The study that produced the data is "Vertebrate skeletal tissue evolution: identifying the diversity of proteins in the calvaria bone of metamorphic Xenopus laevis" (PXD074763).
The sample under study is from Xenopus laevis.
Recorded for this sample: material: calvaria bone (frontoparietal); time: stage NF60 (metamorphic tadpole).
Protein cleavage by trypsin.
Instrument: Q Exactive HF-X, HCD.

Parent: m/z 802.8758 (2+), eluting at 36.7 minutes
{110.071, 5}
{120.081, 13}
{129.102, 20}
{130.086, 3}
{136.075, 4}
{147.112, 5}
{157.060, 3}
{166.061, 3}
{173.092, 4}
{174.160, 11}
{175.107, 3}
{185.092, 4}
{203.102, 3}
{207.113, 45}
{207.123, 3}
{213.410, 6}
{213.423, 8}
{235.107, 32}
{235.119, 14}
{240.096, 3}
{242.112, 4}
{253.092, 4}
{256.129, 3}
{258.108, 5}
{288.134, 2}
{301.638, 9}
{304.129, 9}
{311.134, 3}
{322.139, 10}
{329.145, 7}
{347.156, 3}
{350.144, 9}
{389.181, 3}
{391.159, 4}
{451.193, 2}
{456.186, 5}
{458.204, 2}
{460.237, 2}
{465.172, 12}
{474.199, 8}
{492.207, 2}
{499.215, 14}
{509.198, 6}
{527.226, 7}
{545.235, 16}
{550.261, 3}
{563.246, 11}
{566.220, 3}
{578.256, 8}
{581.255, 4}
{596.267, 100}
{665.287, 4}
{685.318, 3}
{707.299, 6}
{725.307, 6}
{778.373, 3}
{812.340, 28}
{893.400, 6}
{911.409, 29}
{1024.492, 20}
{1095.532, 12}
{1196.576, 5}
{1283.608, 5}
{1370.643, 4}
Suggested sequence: SFSSTAIVSEPHDDL
Match probability: 99%
Other candidates: none
Molecular formula: C69H105N17O27; Precursor error: +0.3 ppm; Matched intensity: 71%; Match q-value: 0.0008; Order not shown by the fragments: S1-F2, H12-L15
Peak identities: y4 (499.22), y5 (596.27), y6 (725.31), y7 (812.34), y8 (911.41), y9 (1024.49), y10 (1095.53), y11 (1196.58), y12 (1283.61), y13 (1370.64), b2 (235.11), b3 (322.14), b6 (581.26), y5-H2O (578.26), y6-H2O (707.30), y8-H2O (893.40), b3-H2O (304.13), b4-H2O (391.16), b5-H2O (492.21), b6-H2O (563.25), a2 (207.11), internal TA (173.09), internal PH-CO (207.12), internal PH (235.12), internal HD (253.09), internal SSTA (347.16), internal PHD (350.14), internal SEPH (451.19), internal PHDD (465.17), imm H (110.07), imm F (120.08)